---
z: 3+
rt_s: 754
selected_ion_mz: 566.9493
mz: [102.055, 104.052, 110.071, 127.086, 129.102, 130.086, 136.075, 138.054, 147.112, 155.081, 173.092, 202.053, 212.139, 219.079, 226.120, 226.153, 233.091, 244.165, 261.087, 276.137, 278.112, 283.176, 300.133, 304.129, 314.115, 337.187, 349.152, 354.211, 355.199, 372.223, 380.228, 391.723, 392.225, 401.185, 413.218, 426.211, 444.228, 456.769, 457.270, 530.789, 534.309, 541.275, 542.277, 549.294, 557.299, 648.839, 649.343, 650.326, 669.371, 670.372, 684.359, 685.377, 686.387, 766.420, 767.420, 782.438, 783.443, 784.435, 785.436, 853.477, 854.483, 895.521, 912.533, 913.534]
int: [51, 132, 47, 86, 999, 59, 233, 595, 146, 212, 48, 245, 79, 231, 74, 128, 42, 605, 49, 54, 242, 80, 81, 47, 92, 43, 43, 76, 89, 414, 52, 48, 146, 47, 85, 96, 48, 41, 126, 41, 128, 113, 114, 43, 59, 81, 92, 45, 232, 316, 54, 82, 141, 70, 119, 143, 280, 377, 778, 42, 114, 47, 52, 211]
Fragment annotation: y1 +K 147.112, y2 +P 244.165, y10++ 648.839, y11++ +A 684.359, y1-H2O 129.102, y1-NH3 130.086, y2-H2O 226.153, b3-H2O 314.115, a1 102.055, a2 173.092, a3 304.129, Imm-M 104.052, Imm-H 110.071, y10++ 13C 649.343
Rank 1: EAMAPKHK[Carboxymethyl]EMPFPK (very low, 20%); EAMAPK[Carboxymethyl]HKEMPFPK (very low, 15%); something unlisted (medium, 65%)
Observed mass: 1697.826 Da

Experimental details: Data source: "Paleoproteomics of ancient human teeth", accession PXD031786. This sample is of Homo sapiens origin. Experimental condition: material: ancient tooth. The peptides result from digestion with trypsin. Instrument = Orbitrap Exploris 480.